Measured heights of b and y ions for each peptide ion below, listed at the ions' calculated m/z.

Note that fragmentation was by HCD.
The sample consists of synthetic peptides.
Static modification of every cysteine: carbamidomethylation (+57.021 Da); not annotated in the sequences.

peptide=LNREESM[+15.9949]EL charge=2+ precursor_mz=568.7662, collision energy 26
132.102 280 y1+
228.134 130 b2+
261.145 180 y2+
438.698 230 b7++
503.219 969 b8++
642.321 430 b5+
729.353 280 b6+
876.388 999 b7+
909.398 110 y7+
1005.431 569 b8+
1023.441 150 y8+

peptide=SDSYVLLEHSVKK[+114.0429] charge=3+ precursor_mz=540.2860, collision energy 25
131.081 30 y1++
203.066 310 b2+
261.156 60 y1+
290.098 80 b3+
356.709 10 y5++
389.251 30 y2+
421.230 30 y6++
453.162 20 b4+
477.772 80 y7++
534.314 400 y8++
552.230 20 b5+
575.351 40 y4+
583.848 519 y9++
665.380 270 y10++
708.896 999 y11++
712.410 60 y5+
766.409 140 y12++
841.453 50 y6+
954.537 30 y7+
1067.621 20 y8+
1166.689 10 y9+

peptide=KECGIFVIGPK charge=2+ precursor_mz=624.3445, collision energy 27
147.113 43 y1+
244.166 391 y2+
258.145 188 b2+
301.187 869 y3+
414.271 376 y4+
417.713 14 b7++
418.175 130 b3+
475.197 29 b4+
495.776 87 y9++
513.340 145 y5+
551.292 14 b10++
560.297 101 y10++
588.281 159 b5+
660.408 449 y6+
735.349 87 b6+
773.492 72 y7+
830.513 376 y8+
834.418 174 b7+
947.502 203 b8+
990.544 999 y9+
1004.523 145 b9+
1101.576 58 b10+
1119.587 883 y10+

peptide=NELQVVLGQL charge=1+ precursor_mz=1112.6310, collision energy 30
244.093 539 b2+
317.182 60 y3+
357.177 629 b3+
430.266 90 y4+
485.235 759 b4+
529.334 60 y5+
584.304 999 b5+
683.372 440 b6+
796.456 130 b7+

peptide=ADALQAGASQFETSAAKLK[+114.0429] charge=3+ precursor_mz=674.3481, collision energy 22
187.071 140 b2+
258.108 549 b3+
261.156 230 y1+
366.224 50 y6++
371.193 360 b4+
374.240 110 y2+
416.748 100 y7++
499.251 350 b5+
502.335 180 y3+
554.803 50 y9++
570.288 300 b6+
573.372 420 y4+
627.310 90 b7+
644.409 350 y5+
662.349 260 y11++
697.867 120 y12++
698.347 190 b8+
726.378 909 y13++
731.441 400 y6+
761.897 999 y14++
825.926 949 y15++
832.489 549 y7+
882.468 260 y16++
913.437 120 b10+
917.987 220 y17++
961.531 170 y8+
1060.506 100 b11+
1108.600 90 y9+
1189.548 70 b12+

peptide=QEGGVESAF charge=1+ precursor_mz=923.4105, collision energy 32
166.086 579 y1+
237.123 315 y2+
258.108 894 b2+
315.130 315 b3+
324.155 158 y3+
372.151 999 b4+
471.220 631 b5+
600.262 263 b6+
687.294 105 b7+
758.332 210 b8+

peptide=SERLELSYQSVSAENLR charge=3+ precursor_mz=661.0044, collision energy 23
175.119 30 y1+
345.182 40 y6++
394.717 50 y7++
402.246 40 y3+
408.217 30 b7++
438.233 20 y8++
489.748 70 b8++
502.262 50 y9++
531.289 150 y4+
553.777 190 b9++
583.794 40 y10++
597.293 230 b10++
602.326 240 y5+
615.310 70 b5+
646.828 50 b11++
683.852 10 y12++
689.358 999 y6+
690.344 300 b12++
728.394 110 b6+
788.426 190 y7+
815.426 200 b7+
847.405 30 b15++
875.458 390 y8+
978.489 150 b8+
1003.517 60 y9+
1106.548 70 b9+
1193.580 60 b10+
1292.648 10 b11+

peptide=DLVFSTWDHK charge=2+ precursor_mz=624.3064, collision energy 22
147.113 50 y1+
229.118 829 b2+
284.172 120 y2+
328.187 589 b3+
399.199 50 y3+
460.717 180 y7++
475.255 90 b4+
510.251 689 y8++
562.287 40 b5+
566.793 80 y9++
585.278 80 y4+
686.326 140 y5+
773.358 450 y6+
920.426 999 y7+
964.441 20 b8+
1019.495 230 y8+
1101.500 30 b9+

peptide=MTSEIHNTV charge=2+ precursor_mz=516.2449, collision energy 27
110.071 20 imm(H)
118.086 50 y1+
219.134 70 y2+
233.095 460 b2+
333.177 30 y3+
450.725 70 y8++
457.705 40 b8++
470.236 190 y4+
583.320 120 y5+
699.313 30 b6+
712.362 90 y6+
799.394 999 y7+
813.356 40 b7+
900.442 639 y8+
914.404 70 b8+

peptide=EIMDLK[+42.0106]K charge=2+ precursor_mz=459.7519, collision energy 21
147.113 320 y1+
243.134 190 b2+
317.218 230 y2+
338.689 739 y5++
395.231 60 y6++
430.302 310 y3+
545.329 969 y4+
676.370 999 y5+
789.454 10 y6+

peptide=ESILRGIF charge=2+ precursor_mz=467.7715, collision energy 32
166.086 859 y1+
217.082 130 b2+
492.293 490 y4+
599.351 50 b5+
605.377 999 y5+
656.373 140 b6+
718.461 509 y6+
769.457 120 b7+
805.493 220 y7+

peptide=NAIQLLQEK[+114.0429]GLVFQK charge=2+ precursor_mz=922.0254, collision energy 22
147.113 100 y1+
186.087 230 b2+
275.171 200 y2+
299.171 420 b3+
422.240 999 y3+
427.230 280 b4+
521.308 380 y4+
540.314 470 b5+
634.392 130 y5+
653.398 380 b6+
691.414 579 y6+
711.409 80 b12++
772.943 390 y12++
781.457 200 b7+
829.485 490 y13++
865.004 519 y14++
910.499 300 b8+
933.552 340 y7+
1062.594 390 y8+
1152.637 360 b9+
1190.653 709 y9+
1303.737 519 y10+
1322.743 230 b11+
1416.821 340 y11+
1421.811 509 b12+
1544.880 250 y12+
1568.880 120 b13+